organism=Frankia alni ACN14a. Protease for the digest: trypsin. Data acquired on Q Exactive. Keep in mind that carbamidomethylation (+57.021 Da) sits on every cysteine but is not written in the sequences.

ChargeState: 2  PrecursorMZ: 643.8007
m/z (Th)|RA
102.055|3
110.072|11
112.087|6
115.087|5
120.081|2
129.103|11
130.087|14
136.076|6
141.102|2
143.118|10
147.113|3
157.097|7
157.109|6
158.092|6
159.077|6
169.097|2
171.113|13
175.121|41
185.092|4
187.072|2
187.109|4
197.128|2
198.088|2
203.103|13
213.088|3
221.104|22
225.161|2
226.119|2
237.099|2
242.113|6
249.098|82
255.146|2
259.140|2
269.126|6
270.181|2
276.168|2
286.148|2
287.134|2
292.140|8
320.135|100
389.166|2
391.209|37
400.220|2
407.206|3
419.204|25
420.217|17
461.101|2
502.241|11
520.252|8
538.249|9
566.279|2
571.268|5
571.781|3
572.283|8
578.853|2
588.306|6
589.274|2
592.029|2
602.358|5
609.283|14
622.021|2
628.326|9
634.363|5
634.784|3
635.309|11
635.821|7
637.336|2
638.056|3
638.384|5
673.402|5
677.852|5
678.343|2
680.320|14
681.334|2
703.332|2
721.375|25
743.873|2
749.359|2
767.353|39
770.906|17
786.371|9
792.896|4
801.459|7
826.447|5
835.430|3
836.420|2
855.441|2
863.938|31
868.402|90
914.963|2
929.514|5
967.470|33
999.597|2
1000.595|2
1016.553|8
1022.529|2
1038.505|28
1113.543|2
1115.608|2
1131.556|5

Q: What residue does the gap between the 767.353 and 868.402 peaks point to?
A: The spacing of 101.049 matches threonine (T), whose residue mass is 101.048.

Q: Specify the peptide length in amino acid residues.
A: Its length is 12 residues.

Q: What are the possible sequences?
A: (pyro)-QHAVTSAAMMTR [99%]

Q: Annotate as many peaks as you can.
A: 110.072: imm. H | 112.087: imm. R-NH3 | 143.118: AV-CO internal | 157.109: y1-H2O+ | 158.092: y1-NH3+ | 159.077: SA internal | 171.113: AV internal | 175.121: y1+ | 221.104: a2+ | 249.098: b2+ | 259.140: y2-NH3+ | 276.168: y2+ | 292.140: a3+ | 320.135: b3+ | 391.209: a4+ | 407.206: y3+ | 419.204: b4+ | 502.241: b5-H2O+ | 520.252: b5+ | 538.249: y4+ | 589.274: b6-H2O+ | 609.283: y5+ | 680.320: y6+ | 749.359: b8+ | 767.353: y7+ | 868.402: y8+ | 967.470: y9+ | 1038.505: y10+